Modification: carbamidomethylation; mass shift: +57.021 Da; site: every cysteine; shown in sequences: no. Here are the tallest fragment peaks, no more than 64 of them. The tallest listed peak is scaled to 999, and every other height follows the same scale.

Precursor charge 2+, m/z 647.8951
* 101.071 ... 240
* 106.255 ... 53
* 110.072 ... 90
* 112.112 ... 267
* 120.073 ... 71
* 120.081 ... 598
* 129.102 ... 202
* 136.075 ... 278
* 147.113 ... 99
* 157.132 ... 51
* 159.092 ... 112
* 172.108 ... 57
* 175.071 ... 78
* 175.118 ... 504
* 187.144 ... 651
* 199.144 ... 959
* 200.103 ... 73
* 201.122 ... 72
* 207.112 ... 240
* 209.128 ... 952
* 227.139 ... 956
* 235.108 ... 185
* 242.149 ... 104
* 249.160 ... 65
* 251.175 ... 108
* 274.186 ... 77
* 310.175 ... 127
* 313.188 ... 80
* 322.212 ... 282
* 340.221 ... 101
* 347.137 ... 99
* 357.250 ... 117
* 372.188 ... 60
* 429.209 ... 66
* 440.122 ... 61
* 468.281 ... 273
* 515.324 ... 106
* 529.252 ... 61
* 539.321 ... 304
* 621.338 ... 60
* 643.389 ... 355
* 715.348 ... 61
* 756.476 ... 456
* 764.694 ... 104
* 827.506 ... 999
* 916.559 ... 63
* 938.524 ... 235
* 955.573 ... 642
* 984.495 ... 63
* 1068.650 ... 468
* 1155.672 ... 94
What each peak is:
- Imm-Q, 101.071
- a1, 112.112
- int. QA-CO, 172.108
- y1, 175.118
- a2, 199.144
- int. QA, 200.103
- int. SL, 201.122
- b2-H2O, 209.128
- b2, 227.139
- int. LQ, 242.149
- y2, 274.186
- int. LQA, 313.188
- b3-H2O, 322.212
- b3, 340.221
- b4, 468.281
- y4, 515.324
- b5, 539.321
- y5, 643.389
- y6, 756.476
- y7, 827.506
- y8-NH3, 938.524
- y8, 955.573
- y9, 1068.650
- y10, 1155.672
Shortlist:
* [+26.0157]-ISLQAIQQLVR (probable, 85%)
Modified residues: an acetaldehyde adduct on the N-terminus
Calculated monoisotopic mass: 1293.7769 Da
Matched intensity: 69%
Cleavages seen: 9 of 10
Source protein: Nuclear pore complex protein Nup155 (Nup155, Q99P88)
Location: 776-786
Species: Mus musculus
Measured neutral mass: 1293.776 Da
Residues the ladder does not order: Q8-L9

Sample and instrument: The sample is from Mus musculus. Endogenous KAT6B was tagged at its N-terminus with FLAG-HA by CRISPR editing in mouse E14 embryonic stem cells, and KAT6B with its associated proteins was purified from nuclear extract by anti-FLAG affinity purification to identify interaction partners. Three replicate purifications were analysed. Sample details: strain: E14 embryonic stem cells; material: nuclear extract; genotype: endogenous N-terminal FLAG-HA-tagged Kat6b; treatment: FLAG affinity purification, bait KAT6B; extract: anti-FLAG pull-down eluate, in-gel trypsin digest. Digest: trypsin. Instrument: Orbitrap Fusion Lumos (fragmentation by HCD).